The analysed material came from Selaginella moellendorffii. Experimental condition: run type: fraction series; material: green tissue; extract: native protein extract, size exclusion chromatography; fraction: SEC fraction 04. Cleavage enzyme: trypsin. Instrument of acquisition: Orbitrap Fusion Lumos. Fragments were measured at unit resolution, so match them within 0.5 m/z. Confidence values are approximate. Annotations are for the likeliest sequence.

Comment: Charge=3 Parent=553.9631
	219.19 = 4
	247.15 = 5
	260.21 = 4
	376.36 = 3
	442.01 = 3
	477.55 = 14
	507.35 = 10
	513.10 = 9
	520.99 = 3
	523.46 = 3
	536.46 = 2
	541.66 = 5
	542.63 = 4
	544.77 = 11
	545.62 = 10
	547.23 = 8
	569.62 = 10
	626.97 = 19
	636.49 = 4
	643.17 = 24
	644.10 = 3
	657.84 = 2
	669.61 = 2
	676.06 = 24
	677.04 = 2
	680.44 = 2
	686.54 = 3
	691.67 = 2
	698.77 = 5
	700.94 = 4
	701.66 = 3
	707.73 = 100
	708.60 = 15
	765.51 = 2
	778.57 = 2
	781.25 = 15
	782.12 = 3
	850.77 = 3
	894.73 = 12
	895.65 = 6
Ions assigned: y2 +IK = 260.21, y8 2+ = 442.01, y9 2+ +A = 477.55, y10 2+ +A = 513.10, y11 2+ +L = 569.62, y12 2+ +F = 643.17, y13 2+ +E = 707.73, y14 2+ +F = 781.25, b2 +VF = 247.15, b3 +E = 376.36, b4 +F = 523.46, b5 +L = 636.49, b7 +AA = 778.57, b13 2+ = 700.94, a2 = 219.19
ID: VFEFLAAPHATTDIK (confidence 0.99)
Monoisotopic mass: 1658.8668 Da; Intensity explained: 56%; Backbone bonds with an ion: 8 of 14; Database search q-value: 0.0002